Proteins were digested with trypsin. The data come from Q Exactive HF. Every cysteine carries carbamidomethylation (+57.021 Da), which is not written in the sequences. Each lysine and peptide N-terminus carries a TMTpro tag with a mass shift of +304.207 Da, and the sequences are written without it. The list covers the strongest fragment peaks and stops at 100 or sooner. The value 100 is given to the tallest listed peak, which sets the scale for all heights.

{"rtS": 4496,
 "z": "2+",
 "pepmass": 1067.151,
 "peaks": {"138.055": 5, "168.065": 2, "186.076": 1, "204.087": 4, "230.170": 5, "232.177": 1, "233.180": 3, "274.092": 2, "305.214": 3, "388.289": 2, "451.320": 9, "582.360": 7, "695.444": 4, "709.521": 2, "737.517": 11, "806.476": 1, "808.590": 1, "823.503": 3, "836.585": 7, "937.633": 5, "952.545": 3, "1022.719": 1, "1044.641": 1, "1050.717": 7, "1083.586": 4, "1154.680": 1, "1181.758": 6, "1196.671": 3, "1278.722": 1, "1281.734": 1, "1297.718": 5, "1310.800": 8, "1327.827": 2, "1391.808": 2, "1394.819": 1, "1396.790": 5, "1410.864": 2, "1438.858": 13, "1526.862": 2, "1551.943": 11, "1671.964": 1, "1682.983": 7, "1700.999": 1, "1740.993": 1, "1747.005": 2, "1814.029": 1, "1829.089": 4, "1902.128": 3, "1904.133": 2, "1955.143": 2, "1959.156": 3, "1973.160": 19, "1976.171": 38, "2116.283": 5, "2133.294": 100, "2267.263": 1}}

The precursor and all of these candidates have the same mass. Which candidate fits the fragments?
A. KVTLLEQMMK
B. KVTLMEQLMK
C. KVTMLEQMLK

KVTLMEQLMK, listed as B. Totals of matched b and y ions: 12 for A, 18 for B and 14 for C.

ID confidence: 0.99
Annotation:
305.214: intact tag
451.320: y1+
582.360: y2+
695.444: y3+
709.521: a1+
737.517: b1+
806.476: y4-NH3+
808.590: a2+
823.503: y4+
836.585: b2+
937.633: b3+
952.545: y5+
1022.719: a4+
1050.717: b4+
1083.586: y6+
1181.758: b5+
1196.671: y7+
1297.718: y8+
1310.800: b6+
1396.790: y9+
1410.864: a7+
1438.858: b7+
1551.943: b8+
1682.983: b9+
2133.294: prec+